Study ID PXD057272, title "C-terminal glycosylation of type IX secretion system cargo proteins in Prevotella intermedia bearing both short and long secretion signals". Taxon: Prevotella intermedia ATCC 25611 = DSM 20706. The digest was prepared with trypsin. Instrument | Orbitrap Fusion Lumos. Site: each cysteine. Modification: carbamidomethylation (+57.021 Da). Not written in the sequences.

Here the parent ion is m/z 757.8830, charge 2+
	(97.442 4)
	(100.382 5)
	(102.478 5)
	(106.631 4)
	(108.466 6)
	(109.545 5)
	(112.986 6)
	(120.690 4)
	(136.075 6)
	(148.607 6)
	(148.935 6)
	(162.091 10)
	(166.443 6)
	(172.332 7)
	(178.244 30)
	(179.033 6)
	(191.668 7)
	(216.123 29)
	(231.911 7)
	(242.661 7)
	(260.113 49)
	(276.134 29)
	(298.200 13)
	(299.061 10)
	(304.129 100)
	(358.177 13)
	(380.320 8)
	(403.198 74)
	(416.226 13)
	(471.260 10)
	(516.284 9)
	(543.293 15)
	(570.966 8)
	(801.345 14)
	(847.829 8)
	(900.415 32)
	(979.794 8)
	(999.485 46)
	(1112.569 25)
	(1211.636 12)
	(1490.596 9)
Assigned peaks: 136.075 = imm. Y | 162.091 = a1 | 276.134 = a2 | 304.129 = b2 | 403.198 = b3 | 516.284 = b4 | 801.345 = y7 | 900.415 = y8 | 999.485 = y9 | 1112.569 = y10 | 1211.636 = y11
Best hit: (+26)-YNVIVVNNHSSDK, unlikely